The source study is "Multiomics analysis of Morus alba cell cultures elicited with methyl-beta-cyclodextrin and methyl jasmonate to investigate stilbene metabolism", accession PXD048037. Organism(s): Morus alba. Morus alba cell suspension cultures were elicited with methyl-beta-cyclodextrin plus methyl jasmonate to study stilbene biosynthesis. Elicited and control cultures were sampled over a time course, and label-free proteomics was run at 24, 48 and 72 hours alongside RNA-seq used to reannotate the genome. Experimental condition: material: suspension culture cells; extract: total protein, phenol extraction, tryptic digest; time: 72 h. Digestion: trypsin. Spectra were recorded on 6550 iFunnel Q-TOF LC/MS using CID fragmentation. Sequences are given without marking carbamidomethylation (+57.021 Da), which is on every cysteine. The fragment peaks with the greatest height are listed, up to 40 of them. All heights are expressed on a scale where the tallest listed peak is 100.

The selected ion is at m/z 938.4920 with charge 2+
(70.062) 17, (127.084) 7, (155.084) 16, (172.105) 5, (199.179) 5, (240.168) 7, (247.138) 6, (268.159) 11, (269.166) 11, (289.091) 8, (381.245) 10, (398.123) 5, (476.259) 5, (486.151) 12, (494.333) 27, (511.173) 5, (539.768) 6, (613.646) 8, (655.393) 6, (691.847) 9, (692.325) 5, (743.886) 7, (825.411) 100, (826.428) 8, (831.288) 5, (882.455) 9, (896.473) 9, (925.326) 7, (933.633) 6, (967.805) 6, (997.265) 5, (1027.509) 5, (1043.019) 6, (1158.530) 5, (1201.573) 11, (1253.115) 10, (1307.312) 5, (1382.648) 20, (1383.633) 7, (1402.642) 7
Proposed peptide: LLPGLPEEMGVTYLDTK, probability 90%
Modified residues: none; Mass error: -0.3 ppm; Matched intensity: 41%; Backbone bonds with an ion: 5 of 16; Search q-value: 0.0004; Observed mass: 1874.969 Da; Order taken from the database: P3-G4, P6-E8, G10-K17
Matched peaks: y(15)^2 = 825.411; b(5) = 494.333; y(12) = 1382.648; b(4) = 381.245; y(8) = 896.473; y(9) = 1027.509; a(2) = 199.179